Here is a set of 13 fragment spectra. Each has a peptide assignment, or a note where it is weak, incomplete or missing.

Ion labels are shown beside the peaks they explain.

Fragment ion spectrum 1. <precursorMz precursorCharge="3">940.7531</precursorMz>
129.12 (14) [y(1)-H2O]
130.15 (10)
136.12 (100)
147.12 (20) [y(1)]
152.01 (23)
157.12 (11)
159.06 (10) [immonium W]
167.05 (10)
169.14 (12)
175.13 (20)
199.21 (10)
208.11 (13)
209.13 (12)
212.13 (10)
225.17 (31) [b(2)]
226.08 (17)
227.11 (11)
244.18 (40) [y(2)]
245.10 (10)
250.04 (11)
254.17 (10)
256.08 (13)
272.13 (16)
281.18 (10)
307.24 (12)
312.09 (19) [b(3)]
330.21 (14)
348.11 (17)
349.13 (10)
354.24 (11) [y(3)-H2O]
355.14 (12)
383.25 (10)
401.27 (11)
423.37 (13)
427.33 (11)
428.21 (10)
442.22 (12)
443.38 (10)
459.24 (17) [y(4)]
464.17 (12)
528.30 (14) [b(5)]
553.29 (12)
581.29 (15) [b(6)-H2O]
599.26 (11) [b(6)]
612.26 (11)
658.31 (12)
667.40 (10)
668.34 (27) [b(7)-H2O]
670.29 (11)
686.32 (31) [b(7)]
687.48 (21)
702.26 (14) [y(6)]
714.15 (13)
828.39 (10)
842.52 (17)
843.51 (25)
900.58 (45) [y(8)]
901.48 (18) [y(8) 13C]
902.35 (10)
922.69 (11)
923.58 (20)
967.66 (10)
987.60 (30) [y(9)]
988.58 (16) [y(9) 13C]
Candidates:
1) SHSESASPSALSSS(+79.97)PNNLSPTGWSQPK - very low
2) SHSESASPSALSSSPNNLS(+79.97)PTGWSQPK - very low
3) SHSESASPS(+79.97)ALSSSPNNLSPTGWSQPK - very low
4) SHSESASPSALSS(+79.97)SPNNLSPTGWSQPK - very low
The fragments leave the site open.

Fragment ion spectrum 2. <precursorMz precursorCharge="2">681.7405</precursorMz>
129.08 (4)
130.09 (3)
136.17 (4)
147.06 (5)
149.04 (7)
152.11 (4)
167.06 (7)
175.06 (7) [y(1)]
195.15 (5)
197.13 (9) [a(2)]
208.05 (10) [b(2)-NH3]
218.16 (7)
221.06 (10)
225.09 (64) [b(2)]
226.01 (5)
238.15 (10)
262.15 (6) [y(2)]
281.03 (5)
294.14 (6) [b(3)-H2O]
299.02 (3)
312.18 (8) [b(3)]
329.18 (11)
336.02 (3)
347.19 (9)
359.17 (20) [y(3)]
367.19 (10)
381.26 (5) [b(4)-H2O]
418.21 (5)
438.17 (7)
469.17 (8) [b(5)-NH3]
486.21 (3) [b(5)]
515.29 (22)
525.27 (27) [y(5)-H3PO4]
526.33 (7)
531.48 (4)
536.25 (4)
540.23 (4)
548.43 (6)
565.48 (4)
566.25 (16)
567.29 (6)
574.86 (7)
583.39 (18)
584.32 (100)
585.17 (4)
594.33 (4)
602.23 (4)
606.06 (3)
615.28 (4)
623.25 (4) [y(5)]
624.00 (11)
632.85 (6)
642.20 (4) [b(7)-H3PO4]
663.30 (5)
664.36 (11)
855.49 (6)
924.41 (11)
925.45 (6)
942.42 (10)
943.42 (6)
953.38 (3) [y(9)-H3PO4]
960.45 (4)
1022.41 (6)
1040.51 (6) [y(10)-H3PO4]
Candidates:
1) SHSSSSS(+79.97)PS(+79.97)PSR - low
2) SHSSSS(+79.97)SPS(+79.97)PSR - very low
3) SHSS(+79.97)SSSPS(+79.97)PSR - very low
4) SHS(+79.97)SSSSPS(+79.97)PSR - very low
The fragments leave the site open.

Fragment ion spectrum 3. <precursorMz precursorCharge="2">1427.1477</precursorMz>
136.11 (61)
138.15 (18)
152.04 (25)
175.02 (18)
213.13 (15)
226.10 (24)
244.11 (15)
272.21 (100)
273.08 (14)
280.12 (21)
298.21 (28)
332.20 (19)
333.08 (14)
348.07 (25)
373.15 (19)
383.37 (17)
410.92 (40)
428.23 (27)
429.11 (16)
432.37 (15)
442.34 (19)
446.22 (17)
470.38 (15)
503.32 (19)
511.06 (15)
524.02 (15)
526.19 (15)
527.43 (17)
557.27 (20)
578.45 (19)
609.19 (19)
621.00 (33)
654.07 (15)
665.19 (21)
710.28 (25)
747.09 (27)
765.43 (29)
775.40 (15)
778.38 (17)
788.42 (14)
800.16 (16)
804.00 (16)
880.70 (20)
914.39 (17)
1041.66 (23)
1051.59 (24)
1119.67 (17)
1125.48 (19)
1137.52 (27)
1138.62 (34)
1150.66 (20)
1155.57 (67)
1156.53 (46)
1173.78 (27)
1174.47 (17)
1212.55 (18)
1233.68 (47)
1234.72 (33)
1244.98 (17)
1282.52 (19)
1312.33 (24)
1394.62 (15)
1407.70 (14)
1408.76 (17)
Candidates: no peptide assigned

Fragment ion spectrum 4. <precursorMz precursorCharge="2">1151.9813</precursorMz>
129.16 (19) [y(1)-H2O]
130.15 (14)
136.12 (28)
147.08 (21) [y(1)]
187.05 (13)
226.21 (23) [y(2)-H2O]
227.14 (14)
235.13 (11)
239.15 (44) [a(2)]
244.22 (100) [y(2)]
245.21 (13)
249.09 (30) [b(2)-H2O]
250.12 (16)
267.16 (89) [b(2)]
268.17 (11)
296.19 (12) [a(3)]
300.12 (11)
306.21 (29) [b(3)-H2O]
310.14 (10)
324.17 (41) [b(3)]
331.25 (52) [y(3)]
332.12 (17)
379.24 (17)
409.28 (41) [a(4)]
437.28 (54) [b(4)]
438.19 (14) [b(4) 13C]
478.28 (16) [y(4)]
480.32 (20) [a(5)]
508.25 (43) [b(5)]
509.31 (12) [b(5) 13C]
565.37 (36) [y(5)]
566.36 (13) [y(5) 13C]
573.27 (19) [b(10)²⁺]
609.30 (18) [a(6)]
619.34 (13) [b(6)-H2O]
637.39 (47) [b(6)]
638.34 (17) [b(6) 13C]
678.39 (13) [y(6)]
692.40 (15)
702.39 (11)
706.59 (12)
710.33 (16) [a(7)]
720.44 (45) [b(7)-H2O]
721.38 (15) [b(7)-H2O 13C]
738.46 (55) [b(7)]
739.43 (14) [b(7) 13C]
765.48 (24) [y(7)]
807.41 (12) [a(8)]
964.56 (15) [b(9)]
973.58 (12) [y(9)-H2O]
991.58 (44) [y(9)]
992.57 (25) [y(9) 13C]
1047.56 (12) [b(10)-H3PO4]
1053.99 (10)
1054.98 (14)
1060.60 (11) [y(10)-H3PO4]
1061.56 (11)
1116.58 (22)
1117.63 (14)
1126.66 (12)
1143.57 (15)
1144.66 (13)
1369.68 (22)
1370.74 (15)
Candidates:
1) HEGLAETPET(+79.97)S(+79.97)PESLSFSPK - fairly high
2) HEGLAET(+79.97)PETS(+79.97)PESLSFSPK - very low
The fragments leave the site open.

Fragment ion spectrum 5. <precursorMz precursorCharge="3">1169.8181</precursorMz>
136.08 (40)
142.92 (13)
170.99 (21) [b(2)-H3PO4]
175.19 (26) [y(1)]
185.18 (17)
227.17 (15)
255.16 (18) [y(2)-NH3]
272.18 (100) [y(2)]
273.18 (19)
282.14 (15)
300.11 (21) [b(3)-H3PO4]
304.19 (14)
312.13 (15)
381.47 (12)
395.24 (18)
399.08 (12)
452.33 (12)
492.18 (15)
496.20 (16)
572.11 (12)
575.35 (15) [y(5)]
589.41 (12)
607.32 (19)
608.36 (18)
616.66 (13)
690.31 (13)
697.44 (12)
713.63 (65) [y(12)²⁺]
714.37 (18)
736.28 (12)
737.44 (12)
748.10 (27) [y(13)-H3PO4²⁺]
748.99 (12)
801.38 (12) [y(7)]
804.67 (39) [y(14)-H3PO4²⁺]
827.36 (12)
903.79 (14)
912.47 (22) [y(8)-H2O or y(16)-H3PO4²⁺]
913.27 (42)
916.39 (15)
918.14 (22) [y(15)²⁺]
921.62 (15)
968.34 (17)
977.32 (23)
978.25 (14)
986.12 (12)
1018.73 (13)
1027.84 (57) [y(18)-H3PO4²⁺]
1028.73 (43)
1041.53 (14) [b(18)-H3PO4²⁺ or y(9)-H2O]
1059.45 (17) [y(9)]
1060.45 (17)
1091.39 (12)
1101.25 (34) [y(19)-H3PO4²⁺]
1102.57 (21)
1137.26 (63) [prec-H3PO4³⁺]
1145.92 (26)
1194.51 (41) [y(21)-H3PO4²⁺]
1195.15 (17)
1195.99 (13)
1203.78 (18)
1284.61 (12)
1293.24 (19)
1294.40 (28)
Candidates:
1) ST(+79.97)EES(+79.97)LSEDAFTESELS(+79.97)PIREELLSSEPR - very low
2) S(+79.97)TEES(+79.97)LSEDAFTESELS(+79.97)PIREELLSSEPR - very low
3) ST(+79.97)EESLS(+79.97)EDAFTESELS(+79.97)PIREELLSSEPR - very low
4) S(+79.97)TEESLS(+79.97)EDAFTESELS(+79.97)PIREELLSSEPR - very low
The fragments leave the site open.

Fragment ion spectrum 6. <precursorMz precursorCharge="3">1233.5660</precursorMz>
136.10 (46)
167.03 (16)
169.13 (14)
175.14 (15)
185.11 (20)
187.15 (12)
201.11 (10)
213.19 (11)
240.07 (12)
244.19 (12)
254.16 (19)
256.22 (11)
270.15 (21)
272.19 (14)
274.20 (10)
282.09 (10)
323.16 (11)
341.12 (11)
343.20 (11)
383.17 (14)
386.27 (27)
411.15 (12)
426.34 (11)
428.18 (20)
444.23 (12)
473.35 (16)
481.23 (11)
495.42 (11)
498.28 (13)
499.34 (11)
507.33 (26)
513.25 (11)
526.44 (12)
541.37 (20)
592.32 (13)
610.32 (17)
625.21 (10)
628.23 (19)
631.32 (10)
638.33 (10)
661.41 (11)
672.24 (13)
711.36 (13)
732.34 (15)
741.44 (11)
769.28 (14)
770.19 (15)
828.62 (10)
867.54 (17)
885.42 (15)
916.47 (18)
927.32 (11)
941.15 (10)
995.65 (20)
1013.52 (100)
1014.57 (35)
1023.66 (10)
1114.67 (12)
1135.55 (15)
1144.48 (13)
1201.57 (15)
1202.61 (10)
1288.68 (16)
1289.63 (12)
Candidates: unknown

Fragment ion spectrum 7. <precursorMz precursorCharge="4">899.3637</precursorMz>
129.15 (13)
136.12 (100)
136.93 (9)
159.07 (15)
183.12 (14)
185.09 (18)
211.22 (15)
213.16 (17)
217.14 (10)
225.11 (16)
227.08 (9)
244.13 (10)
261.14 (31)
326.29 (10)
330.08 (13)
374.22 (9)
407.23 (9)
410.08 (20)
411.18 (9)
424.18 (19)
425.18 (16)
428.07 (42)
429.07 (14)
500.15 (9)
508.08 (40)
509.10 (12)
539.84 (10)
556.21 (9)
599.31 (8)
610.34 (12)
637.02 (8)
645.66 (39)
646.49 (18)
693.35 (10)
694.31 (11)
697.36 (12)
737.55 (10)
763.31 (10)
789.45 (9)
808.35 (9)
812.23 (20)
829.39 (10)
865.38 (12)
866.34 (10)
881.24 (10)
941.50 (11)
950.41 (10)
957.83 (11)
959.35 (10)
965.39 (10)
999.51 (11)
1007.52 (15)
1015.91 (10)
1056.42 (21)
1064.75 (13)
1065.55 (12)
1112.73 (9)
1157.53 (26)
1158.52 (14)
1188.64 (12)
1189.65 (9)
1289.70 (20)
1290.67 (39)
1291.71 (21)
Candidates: not identified

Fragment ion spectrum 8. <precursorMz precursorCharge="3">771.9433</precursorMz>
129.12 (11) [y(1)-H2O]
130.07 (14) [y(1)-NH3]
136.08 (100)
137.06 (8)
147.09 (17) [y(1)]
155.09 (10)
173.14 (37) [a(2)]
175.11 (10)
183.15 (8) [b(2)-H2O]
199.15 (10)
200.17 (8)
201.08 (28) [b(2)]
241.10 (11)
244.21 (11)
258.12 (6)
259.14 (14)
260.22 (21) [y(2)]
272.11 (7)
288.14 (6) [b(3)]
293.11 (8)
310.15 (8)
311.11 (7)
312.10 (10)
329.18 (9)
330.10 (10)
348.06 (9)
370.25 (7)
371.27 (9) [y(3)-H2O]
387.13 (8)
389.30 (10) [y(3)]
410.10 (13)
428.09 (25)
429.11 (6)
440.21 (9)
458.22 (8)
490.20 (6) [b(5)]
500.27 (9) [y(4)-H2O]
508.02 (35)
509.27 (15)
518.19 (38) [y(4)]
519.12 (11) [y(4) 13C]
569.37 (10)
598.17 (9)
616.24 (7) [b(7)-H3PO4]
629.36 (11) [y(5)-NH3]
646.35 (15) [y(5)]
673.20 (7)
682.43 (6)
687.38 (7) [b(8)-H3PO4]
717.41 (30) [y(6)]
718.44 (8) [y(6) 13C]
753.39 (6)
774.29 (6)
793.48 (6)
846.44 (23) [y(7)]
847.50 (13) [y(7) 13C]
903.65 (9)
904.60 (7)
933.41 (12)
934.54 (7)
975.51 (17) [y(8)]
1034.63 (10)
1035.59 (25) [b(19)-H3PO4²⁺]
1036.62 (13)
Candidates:
1) AESSDS(+79.97)GAES(+79.97)EEEEAQEELK - medium
2) AESS(+79.97)DSGAES(+79.97)EEEEAQEELK - very low
The fragments leave the site open.

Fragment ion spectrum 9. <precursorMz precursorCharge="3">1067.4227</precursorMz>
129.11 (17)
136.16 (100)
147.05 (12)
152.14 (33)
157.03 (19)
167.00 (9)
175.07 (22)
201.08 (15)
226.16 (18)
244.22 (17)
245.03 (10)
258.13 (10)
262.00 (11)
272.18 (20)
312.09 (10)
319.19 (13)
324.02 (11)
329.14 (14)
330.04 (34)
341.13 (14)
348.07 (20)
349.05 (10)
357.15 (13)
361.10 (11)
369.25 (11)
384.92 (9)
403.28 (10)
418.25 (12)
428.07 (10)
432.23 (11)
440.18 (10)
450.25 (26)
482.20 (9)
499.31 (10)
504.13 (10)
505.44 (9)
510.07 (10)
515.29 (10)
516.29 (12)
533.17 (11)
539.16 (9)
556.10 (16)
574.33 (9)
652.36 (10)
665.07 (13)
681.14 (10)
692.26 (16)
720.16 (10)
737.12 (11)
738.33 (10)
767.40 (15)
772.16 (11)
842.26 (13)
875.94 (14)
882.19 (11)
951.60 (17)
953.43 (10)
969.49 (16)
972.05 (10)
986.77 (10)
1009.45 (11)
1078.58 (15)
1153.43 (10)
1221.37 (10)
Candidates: unknown

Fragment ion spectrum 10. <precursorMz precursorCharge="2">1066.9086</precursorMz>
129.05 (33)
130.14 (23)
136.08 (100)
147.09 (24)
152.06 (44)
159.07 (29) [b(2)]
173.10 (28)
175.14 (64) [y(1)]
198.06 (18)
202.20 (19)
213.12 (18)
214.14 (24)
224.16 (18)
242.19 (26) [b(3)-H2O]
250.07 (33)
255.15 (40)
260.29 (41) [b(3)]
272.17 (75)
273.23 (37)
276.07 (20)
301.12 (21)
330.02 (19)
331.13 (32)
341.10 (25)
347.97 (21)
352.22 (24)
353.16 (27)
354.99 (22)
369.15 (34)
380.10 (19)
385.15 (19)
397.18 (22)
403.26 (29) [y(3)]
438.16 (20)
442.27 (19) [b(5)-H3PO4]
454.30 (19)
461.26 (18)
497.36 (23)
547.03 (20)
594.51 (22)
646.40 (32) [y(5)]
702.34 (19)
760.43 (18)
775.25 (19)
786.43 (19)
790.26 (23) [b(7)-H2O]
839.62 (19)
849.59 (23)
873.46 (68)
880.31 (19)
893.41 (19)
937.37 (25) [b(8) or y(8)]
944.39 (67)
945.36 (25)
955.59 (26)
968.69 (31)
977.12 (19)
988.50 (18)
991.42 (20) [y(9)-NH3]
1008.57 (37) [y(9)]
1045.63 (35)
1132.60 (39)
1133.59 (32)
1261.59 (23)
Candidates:
1) SATLS(+79.97)ST(+79.97)ESTASGM(+15.99)QDEVR - very low
2) SATLS(+79.97)STES(+79.97)TASGM(+15.99)QDEVR - very low
3) SATLS(+79.97)S(+79.97)TESTASGM(+15.99)QDEVR - very low
4) SATLSS(+79.97)T(+79.97)ESTASGM(+15.99)QDEVR - very low
The fragments leave the site open.

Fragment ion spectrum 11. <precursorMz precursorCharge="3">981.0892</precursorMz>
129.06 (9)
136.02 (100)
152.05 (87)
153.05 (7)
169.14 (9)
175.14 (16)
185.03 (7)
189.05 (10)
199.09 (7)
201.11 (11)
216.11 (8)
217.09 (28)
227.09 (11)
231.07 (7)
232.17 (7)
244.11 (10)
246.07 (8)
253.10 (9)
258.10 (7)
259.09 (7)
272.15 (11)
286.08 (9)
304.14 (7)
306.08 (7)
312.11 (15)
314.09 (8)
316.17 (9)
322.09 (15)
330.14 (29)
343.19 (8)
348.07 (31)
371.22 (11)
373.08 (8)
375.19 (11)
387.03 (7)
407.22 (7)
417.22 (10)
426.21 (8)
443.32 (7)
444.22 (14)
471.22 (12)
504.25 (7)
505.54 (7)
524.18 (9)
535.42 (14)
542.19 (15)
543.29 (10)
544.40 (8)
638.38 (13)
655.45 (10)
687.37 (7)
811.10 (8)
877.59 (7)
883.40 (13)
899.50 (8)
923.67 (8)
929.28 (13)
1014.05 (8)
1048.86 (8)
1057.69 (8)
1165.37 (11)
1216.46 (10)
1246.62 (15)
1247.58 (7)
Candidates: no peptide assigned

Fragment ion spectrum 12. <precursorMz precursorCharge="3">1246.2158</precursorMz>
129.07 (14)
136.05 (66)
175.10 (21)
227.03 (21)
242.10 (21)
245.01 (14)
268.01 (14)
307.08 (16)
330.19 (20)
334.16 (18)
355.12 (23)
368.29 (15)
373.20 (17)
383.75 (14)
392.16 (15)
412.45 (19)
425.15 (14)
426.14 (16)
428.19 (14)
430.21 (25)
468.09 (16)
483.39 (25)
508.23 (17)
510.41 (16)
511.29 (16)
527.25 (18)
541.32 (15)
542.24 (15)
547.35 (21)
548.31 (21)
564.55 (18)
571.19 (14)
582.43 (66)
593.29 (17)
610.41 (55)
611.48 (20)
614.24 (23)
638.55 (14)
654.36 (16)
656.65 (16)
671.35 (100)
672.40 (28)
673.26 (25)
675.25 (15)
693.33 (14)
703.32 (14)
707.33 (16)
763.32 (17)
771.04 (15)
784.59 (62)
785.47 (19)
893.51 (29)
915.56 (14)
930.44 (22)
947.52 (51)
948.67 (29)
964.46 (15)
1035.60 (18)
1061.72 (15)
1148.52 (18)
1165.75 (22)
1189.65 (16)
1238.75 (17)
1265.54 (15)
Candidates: unassigned

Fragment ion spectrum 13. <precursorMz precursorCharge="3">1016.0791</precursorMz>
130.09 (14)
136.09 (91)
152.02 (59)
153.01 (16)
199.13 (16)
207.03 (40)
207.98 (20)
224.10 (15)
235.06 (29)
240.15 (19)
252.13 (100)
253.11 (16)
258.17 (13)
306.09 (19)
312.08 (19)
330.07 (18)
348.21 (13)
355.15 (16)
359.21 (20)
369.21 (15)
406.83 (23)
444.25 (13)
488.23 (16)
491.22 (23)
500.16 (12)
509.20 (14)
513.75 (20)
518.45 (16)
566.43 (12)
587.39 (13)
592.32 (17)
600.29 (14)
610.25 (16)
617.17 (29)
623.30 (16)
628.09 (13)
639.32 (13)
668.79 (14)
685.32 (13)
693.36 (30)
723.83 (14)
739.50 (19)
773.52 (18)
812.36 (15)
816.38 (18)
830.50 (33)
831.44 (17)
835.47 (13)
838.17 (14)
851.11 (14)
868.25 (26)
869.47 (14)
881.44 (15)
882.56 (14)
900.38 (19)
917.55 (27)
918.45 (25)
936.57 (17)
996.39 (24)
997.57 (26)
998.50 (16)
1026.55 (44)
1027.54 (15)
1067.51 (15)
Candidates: unidentified

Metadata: The sample originates from Mus musculus. The peptides were measured on Orbitrap Fusion Lumos. Fragment m/z values are accurate only to about 0.5.